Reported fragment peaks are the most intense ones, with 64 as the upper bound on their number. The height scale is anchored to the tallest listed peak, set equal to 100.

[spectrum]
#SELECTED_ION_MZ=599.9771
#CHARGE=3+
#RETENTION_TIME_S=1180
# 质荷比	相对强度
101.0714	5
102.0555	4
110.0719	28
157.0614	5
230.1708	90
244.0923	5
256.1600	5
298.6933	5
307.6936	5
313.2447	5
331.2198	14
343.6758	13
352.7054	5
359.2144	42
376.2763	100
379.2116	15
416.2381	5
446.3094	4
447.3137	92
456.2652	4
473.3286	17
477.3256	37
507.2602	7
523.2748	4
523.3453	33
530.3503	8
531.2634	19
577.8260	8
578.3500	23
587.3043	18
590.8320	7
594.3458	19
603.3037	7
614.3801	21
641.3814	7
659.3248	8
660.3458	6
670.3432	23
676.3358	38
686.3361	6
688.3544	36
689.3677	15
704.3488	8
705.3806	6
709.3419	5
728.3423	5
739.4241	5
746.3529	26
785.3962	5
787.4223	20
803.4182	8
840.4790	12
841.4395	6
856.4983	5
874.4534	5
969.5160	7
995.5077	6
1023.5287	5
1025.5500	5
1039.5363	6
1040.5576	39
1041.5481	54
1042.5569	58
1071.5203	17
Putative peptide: (tmt)-EPMTVSSDQM(ox)AK(tmt), 99%
Calculated monoisotopic mass: 1796.9054 Da
Bonds covered: 9 of 11
Order not fixed by the main ion series: S7-Q9
Identified fragments:
ion	m/z
imm(Q)	101.0714
imm(E)	102.0555
intact tag	230.1708
a1	331.2198
b1	359.2144
y1	376.2763
y2	447.3137
b2	456.2652
y3-CH4SO	530.3503
b3	587.3043
y3	594.3458
b4-H2O	670.3432
b4	688.3544
y4-NH3	705.3806
b5	787.4223
b6	874.4534

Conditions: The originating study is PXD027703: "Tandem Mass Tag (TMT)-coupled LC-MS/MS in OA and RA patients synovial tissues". The sample is from Homo sapiens. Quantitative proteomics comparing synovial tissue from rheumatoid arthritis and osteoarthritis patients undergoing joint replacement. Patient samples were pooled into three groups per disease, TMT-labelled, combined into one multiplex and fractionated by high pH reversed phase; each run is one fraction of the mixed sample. Experimental condition: run type: fraction series; material: synovial tissue; mixed groups: rheumatoid arthritis pools and osteoarthritis pools; extract: high pH reversed-phase peptide fraction. The protease here was trypsin. Instrument: Q Exactive, HCD.